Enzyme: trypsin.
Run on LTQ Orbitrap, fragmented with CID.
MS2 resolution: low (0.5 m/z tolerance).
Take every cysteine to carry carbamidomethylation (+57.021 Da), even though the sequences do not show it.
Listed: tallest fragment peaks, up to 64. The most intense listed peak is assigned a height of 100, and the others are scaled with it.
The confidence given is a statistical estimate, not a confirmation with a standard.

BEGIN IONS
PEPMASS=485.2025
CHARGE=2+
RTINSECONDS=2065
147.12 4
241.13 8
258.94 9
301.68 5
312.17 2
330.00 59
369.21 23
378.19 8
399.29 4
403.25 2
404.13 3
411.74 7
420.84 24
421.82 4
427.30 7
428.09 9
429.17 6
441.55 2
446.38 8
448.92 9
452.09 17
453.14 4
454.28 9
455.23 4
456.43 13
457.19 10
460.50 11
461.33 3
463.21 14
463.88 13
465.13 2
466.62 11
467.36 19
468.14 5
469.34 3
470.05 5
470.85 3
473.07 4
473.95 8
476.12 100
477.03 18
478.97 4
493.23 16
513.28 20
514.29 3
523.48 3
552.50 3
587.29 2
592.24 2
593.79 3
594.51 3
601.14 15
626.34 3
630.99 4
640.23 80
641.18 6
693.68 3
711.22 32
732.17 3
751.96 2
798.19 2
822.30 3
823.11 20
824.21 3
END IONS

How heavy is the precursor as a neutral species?
From (m/z − 1.00728) × 2 we get 968.390 Da.

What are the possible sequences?
[Acetyl]-SEAFDCAK (prob. 99%)

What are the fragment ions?
mz,ion
147.12,y1
378.19,y3
493.23,y4
640.23,y5
711.22,y6
420.84,y7^2
258.94,b2
330.00,b3
592.24,b5
823.11,b7
822.30,y7-H2O
241.13,b2-H2O
476.12,p-H2O^2
641.18,y5 iso1
824.21,b7 iso1